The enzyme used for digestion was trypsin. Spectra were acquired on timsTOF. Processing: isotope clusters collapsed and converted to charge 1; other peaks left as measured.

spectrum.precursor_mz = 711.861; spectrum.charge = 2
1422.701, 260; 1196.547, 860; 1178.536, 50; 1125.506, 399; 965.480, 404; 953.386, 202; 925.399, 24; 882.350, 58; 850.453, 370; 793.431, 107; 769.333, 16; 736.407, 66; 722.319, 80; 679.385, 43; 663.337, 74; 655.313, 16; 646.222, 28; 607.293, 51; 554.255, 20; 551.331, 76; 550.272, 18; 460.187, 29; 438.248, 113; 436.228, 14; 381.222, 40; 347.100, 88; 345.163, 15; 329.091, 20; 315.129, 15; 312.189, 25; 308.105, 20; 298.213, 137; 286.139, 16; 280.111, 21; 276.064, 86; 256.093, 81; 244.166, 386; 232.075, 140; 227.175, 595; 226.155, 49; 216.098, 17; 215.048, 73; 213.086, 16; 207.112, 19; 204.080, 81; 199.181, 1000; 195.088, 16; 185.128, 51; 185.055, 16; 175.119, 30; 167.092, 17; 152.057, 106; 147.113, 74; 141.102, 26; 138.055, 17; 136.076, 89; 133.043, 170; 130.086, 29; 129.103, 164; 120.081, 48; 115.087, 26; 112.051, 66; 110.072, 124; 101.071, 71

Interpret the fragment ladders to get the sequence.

For the precursor at m/z 711.861 in charge state 2+, the neutral mass is 1421.707 Da.

For the y series, read from the C-terminus and start from water plus a proton (19.018):
y1 147.113: +128.095 = K
y2 244.166: +97.053 = P
y3 381.222: +137.056 = H
y4 438.248: +57.026 = G
y5 551.331: +113.083 = L/I
y 679.385: +128.054 = a gap that may be Q, or A + G (this step gives no order)
y 736.407: +57.022 = G
y 793.431: +57.024 = G
y 850.453: +57.022 = G
y 965.480: +115.027 = D
y 1125.506: +160.026 = C(+57.02)
y 1196.547: +71.041 = A
Between the last y ion and the whole peptide (MH+): 226.17 = a gap consistent with L/I + L/I

Take a proton (1.007) as the start and read the b series from the N-terminus:
b2 227.175: +226.168 = a gap consistent with L/I + L/I
b3 298.213: +71.038 = A

These singly charged ions give only part of the sequence: [gap 226.168]AC(+57.02)DGGG[gap 128.054]LGHPK. Each L may be isoleucine.

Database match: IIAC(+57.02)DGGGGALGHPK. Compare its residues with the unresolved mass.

- II: calculated 226.168, observed 226.168
- GA: calculated 128.059, observed 128.054
Total: 1421.709 Da calculated, 1421.707 Da from the precursor.

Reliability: very strong, 99%
Explained peaks: y1 at 147.113, y2 at 244.166, y3 at 381.222, y4 at 438.248, y5 at 551.331, y7 at 679.385, y8 at 736.407, y9 at 793.431, y10 at 850.453, y11 at 965.480, y12 at 1125.506, y13 at 1196.547, y14 2+ at 655.313, b2 at 227.175, b3 at 298.213, y1-H2O at 129.103, y1-NH3 at 130.086, y2-H2O at 226.155, y12-H2O 2+ at 554.255, y13-H2O at 1178.536, a2 at 199.181, int(GH-CO) at 167.092, int(IA) at 185.128, int(GH) at 195.088, int(AC(+57.02)-CO) at 204.080, int(AC(+57.02)) at 232.075, int(C(+57.02)D) at 276.064, int(AC(+57.02)D) at 347.100, int(IAC(+57.02)D) at 460.187, immonium H at 110.072, immonium C(cam) at 133.043